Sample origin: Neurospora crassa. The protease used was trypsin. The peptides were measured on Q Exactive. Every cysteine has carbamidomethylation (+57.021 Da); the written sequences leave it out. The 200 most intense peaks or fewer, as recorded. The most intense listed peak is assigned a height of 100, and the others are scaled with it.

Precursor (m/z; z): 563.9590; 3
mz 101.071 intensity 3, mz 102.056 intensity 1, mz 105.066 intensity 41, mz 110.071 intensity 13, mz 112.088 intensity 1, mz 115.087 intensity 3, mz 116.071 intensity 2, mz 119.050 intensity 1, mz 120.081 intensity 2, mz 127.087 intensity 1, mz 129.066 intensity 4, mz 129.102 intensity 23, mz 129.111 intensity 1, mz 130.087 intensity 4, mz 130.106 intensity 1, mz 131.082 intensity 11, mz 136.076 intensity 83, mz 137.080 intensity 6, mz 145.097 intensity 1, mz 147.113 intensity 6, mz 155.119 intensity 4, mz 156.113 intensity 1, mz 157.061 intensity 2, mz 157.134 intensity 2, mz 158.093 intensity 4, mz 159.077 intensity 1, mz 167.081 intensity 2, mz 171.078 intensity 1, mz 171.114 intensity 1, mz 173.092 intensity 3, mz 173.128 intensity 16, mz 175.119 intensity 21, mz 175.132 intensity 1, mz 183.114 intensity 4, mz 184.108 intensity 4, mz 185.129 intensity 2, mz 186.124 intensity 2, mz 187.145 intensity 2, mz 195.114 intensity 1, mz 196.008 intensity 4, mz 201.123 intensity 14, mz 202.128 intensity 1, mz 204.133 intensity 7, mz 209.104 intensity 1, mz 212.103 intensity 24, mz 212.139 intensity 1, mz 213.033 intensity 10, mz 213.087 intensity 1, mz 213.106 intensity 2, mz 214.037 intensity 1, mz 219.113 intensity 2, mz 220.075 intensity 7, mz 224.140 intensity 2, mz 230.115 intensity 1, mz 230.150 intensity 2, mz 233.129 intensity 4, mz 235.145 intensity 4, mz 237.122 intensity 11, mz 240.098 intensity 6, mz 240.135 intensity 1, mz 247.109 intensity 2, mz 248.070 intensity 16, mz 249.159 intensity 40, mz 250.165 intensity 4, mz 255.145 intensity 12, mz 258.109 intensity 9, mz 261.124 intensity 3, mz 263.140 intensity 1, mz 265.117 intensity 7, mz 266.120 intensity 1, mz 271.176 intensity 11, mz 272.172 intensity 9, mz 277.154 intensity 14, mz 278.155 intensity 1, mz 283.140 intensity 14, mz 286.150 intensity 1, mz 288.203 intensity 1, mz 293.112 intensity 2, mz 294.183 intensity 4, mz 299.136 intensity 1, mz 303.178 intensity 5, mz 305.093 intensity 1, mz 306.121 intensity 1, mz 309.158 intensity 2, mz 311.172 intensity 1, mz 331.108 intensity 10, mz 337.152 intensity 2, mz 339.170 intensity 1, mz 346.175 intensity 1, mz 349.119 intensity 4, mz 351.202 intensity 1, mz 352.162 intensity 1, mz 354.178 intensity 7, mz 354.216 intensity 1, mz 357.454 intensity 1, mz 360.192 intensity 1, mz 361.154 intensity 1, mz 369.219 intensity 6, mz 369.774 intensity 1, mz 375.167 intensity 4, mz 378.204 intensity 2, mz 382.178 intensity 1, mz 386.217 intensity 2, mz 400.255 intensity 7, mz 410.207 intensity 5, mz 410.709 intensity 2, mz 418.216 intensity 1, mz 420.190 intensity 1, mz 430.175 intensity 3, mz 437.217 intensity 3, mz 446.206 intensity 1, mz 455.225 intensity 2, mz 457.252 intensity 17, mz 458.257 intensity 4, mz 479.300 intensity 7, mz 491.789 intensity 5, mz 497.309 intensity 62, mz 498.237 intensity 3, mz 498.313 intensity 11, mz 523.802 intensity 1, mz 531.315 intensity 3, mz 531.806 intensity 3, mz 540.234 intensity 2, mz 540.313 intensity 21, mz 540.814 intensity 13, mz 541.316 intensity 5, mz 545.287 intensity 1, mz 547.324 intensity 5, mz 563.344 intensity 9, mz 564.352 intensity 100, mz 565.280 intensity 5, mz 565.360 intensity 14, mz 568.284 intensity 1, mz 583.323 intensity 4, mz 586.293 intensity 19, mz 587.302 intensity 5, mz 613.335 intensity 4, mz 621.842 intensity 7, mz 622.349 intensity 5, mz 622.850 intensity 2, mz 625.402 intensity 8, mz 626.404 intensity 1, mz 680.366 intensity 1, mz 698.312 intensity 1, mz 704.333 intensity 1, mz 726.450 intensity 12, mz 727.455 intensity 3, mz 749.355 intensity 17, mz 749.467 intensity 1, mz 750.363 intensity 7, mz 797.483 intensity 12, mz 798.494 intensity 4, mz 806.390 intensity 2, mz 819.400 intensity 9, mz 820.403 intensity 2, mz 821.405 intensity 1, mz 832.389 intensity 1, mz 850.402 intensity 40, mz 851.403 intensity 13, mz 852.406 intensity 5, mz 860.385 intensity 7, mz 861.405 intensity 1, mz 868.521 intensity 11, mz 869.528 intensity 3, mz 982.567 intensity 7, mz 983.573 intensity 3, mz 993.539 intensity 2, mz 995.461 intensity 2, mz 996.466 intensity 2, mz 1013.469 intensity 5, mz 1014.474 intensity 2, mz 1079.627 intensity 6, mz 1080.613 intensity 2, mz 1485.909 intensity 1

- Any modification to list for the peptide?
  No reportable modification.

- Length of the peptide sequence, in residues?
  It has 16 residues.

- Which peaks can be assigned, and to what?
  [(147.113, "y1"), (204.133, "y2"), (400.255, "y4"), (497.309, "y5"), (249.159, "y5^2"), (625.402, "y6"), (726.450, "y7"), (797.483, "y8"), (868.521, "y9"), (982.567, "y10"), (491.789, "y10^2"), (1079.627, "y11"), (540.313, "y11^2"), (621.842, "y12^2"), (248.070, "b2"), (349.119, "b3"), (129.102, "y1-18"), (130.087, "y1-17"), (186.124, "y2-18"), (531.315, "y11-18^2"), (531.806, "y11-17^2"), (613.335, "y12-17^2"), (331.108, "b3-18"), (430.175, "b4-18"), (220.075, "a2"), (283.140, "internal PNA"), (294.183, "internal PPV"), (351.202, "internal PPVG"), (354.178, "internal PNAA"), (360.192, "internal VYP"), (361.154, "internal CTV"), (375.167, "internal YPN"), (446.206, "internal YPNA"), (455.225, "internal PNAAT"), (583.323, "internal PNAATK"), (136.076, "imm Y"), (130.106, "y1-18 iso1"), (137.080, "imm Y iso1"), (498.313, "y5 iso1"), (540.814, "y11^2 iso1"), (541.316, "y11^2 iso2"), (622.349, "y12^2 iso1"), (622.850, "y12^2 iso2"), (626.404, "y6 iso1"), (727.455, "y7 iso1"), (869.528, "y9 iso1"), (983.573, "y10 iso1")]

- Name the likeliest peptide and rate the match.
  SCTVYPNAATKPPVGK (prob. 99%)